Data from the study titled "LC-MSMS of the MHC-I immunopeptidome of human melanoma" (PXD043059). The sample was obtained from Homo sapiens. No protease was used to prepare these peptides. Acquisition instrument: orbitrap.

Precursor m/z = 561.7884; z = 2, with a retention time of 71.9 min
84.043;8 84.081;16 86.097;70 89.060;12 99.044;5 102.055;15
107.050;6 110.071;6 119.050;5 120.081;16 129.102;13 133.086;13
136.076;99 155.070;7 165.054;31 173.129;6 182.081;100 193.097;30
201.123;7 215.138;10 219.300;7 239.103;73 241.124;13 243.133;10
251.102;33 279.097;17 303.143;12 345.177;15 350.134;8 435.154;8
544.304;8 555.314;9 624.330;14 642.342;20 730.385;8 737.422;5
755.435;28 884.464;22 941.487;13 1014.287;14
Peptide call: KTDPLSLEGY, probability 99%
Mods: none
Monoisotopic mass: 1121.5605 Da
Bonds covered: 6 of 9
Protein's organism: Homo sapiens
Precursor neutral mass: 1121.562 Da
Annotation:
  182.081 y1
  136.076 Imm-Y
  239.103 y2
  86.097 Imm-L/I
  755.435 b7
  884.464 b8
  642.342 b6
  84.081 Imm-K-NH3
  345.177 b3
  102.055 Imm-E
  624.330 b6-H2O
  941.487 b9
  215.138 int(LE-CO)
  243.133 int(LE)
  555.314 b5
  350.134 y3-H2O
  84.043 Imm-E-H2O
  201.123 int(LS)
  173.129 int(LS-CO)
  737.422 b7-H2O